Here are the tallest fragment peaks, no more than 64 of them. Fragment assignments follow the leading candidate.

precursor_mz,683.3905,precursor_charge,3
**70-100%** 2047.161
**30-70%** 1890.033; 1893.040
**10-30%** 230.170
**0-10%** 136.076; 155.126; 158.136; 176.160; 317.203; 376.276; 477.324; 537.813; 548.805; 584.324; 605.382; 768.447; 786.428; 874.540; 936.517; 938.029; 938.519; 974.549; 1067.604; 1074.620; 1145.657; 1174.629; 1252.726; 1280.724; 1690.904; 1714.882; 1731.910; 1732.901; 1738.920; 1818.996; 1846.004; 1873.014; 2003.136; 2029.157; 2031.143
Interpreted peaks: none
Proposed sequence: none found
Measured neutral mass: 2047.150 Da

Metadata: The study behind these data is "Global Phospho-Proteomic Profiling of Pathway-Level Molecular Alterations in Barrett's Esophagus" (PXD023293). The specimen is from Homo sapiens. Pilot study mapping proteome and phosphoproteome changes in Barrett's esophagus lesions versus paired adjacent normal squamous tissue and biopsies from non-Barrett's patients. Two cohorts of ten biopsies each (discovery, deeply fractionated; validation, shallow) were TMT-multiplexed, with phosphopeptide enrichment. Recorded for this sample: material: esophageal biopsy; multiplexed: Barrett's esophagus, paired adjacent normal and non-Barrett's control biopsies. Digestion: trypsin. Which instrument? Q Exactive HF-X. Peaks come from MaxQuant's processed lists, in which most multiply charged fragments are given as 1+.